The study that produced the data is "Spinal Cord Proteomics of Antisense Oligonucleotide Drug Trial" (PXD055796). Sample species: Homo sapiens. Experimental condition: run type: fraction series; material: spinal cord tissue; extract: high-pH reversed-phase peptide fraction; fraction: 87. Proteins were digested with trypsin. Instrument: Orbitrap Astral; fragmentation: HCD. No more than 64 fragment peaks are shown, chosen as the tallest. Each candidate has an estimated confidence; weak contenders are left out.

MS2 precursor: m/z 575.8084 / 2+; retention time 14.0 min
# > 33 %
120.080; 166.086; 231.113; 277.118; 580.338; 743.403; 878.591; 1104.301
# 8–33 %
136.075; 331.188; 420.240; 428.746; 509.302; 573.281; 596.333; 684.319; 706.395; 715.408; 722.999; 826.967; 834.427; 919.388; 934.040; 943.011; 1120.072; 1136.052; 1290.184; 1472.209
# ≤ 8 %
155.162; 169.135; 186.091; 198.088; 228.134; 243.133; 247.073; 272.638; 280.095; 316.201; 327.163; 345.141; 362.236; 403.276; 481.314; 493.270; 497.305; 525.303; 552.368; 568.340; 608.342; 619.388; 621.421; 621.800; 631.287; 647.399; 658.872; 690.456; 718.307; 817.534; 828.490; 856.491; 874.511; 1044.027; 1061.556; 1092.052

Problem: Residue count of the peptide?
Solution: 7 residues.

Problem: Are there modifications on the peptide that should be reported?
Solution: Yes. Modification(s): a TMTpro tag on the N-terminus.

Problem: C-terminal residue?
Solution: Residue: phenylalanine (F).

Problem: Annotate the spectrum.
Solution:
  120.080 imm F
  136.075 imm Y
  166.086 y1
  243.133 int IE
  277.118 y2-H2O
  362.236 b1
  481.314 a2
  509.302 b2
  580.338 b3
  715.408 a4
  743.403 b4
  828.490 a5
  856.491 b5

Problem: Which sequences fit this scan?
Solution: (tmtpro)-GFAYIEF - 98%

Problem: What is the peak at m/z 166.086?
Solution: m/z 166.086 represents y1, namely the last residue (F), charge 1+.

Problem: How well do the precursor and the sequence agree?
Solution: The calculated m/z comes out at 575.8088, for an error of -0.7 ppm.